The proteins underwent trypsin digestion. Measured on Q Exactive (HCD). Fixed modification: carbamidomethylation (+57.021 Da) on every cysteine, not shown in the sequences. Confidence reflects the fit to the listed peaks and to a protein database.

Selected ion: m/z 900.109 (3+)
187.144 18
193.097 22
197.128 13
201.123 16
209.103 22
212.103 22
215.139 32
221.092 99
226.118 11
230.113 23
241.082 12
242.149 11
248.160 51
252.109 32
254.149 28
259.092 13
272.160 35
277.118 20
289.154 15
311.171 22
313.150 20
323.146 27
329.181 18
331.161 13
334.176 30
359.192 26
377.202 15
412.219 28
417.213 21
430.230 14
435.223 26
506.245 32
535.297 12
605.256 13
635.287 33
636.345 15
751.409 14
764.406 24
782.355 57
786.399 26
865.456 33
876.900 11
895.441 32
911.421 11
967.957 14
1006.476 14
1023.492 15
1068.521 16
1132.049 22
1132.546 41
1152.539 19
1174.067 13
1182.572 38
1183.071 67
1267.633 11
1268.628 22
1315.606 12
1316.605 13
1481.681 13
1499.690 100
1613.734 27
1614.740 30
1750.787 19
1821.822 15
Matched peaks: y2 = 248.160, y3 = 377.202, y4 = 506.245, y5 = 635.287, y6 = 782.355, y7 = 895.441, y8 = 1023.492, y9 = 1152.539, y10 = 1315.606, y12 = 1499.690, y13 = 1613.734, y14 = 1750.787, y15 = 1821.822, y15^2 = 911.421, y16^2 = 967.957, y20^2 = 1132.049, y21^2 = 1182.572, y23^2 = 1267.633, b2 = 221.092, b3 = 334.176, b4 = 435.223, y3-H2O = 359.192, y8-NH3 = 1006.476, y12-H2O = 1481.681, y21-NH3^2 = 1174.067, b4-H2O = 417.213, a2 = 193.097, internal IT-CO = 187.144, internal IT-H2O = 197.128, internal TV = 201.123, internal AH = 209.103, internal NP = 212.103, internal IT = 215.139, internal TGA = 230.113, internal EE-H2O = 241.082, internal QL = 242.149, internal HN = 252.109, internal GIT-H2O = 254.149, internal EE = 259.092, internal GIT = 272.160, internal FE = 277.118, internal AHN = 323.146, internal GITG = 329.181, internal TGAT = 331.161, internal PSYEQ = 605.256, y20^2 iso1 = 1132.546, y21^2 iso1 = 1183.071, y10 iso1 = 1316.605, y13 iso1 = 1614.740
Peptide: YGITGATVIAHNPSYEQLFEEETK with an M+1 precursor
Estimated probability: 90%
Alternative assignments: none
Modifications: none
Chemical formula: C121H181N29O41
Monoisotopic mass: 2696.2970 Da
Bond coverage: 18 of 23